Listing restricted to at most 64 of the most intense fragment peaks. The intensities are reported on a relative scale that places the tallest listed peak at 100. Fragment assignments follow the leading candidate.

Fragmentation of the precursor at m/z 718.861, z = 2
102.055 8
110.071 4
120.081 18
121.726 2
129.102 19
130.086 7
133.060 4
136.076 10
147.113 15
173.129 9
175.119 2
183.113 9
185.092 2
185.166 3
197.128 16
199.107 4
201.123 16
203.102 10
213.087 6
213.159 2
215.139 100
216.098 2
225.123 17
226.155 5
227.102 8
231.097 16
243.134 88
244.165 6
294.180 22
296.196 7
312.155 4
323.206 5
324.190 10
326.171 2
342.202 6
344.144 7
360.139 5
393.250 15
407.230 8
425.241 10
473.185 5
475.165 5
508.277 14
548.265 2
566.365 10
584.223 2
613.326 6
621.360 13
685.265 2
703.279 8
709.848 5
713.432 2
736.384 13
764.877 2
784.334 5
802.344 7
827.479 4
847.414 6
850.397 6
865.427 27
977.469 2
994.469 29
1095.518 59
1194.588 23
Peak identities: y1 +K (147.113) | y2 +F (294.180) | y3 +V (393.250) | y4 +D (508.277) | y5 +L (621.360) | y6 +D (736.384) | y7 +E (865.427) | y8 +E (994.469) | y9 +T (1095.518) | y9^2 (548.265) | y10 +V (1194.588) | b2 +EL (243.134) | b3 +V (342.202) | y1-H2O (129.102) | y1-NH3 (130.086) | y7-H2O (847.414) | b2-H2O (225.123) | b3-H2O (324.190) | b4-H2O (425.241) | a1 (102.055) | a2 (215.139) | prec-H2O^2 (709.848) | internal VT-CO (173.129) | internal VT-H2O (183.113) | internal LV-CO (185.166) | internal VT (201.123) | internal TE-CO (203.102) | internal TE-H2O (213.087) | internal LV (213.159) | internal TE (231.097) | internal DLD (344.144) | internal TEE (360.139) | internal EDLD (473.185) | internal TEED (475.165) | immonium F (120.081)
What it could be:
1. ELVTEEDLDVFK (confidence 0.99)
Monoisotopic mass: 1435.7082 Da; Bonds covered: 10 of 11; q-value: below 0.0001; From protein: Histone acetyltransferase KAT6B (Kat6b, Q8BRB7); Residues: 504-515; Taxon: Mus musculus; Precursor neutral mass: 1435.707 Da; Order taken from the database: E1-L2

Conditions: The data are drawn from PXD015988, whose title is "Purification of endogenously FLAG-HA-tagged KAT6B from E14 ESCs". The material is from Mus musculus. Experimental condition: strain: E14 embryonic stem cells; material: nuclear extract; genotype: endogenous N-terminal FLAG-HA-tagged Kat6b; treatment: FLAG affinity purification, bait KAT6B; extract: anti-FLAG pull-down eluate, in-gel trypsin digest. Enzymatic digestion was performed using trypsin. Spectra were recorded on Orbitrap Fusion Lumos using HCD fragmentation.